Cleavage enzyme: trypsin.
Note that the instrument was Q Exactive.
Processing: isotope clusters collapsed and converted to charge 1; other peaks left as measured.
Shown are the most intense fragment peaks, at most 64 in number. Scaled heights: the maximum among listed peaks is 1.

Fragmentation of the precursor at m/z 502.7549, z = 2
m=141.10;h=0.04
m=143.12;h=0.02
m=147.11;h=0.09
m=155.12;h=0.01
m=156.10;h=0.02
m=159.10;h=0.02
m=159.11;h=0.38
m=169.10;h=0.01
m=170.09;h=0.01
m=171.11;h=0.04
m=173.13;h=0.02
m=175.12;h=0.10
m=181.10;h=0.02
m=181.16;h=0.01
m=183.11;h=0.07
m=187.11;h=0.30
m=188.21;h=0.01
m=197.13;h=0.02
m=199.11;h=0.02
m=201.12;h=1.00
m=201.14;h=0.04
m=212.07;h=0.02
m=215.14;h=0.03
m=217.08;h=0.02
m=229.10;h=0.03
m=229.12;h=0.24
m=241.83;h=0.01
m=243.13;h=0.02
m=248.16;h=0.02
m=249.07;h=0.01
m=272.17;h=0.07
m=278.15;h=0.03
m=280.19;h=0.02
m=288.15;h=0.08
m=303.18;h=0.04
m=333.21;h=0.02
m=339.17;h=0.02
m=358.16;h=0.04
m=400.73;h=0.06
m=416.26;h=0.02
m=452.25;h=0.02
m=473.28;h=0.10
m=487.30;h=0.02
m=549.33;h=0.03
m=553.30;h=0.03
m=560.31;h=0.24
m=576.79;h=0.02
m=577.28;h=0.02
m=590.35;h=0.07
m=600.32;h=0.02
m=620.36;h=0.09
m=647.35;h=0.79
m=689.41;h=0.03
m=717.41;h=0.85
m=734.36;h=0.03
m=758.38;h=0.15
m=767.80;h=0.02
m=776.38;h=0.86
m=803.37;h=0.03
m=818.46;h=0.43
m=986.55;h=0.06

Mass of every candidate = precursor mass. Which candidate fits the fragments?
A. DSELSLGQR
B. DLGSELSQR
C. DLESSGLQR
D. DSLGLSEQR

C
Totals of matched b and y ions: 4 for A, 4 for B, 9 for C and 2 for D.

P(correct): 99%
Marked peaks:
201.12  a2
776.38  y7
647.35  y6
560.31  y5
229.12  b2
758.38  y7-H2O
175.12  y1
473.28  y4
303.18  y2
358.16  b3
171.11  int GL
215.14  int LE-CO
217.08  int ES
416.26  y3
143.12  int GL-CO
243.13  int LE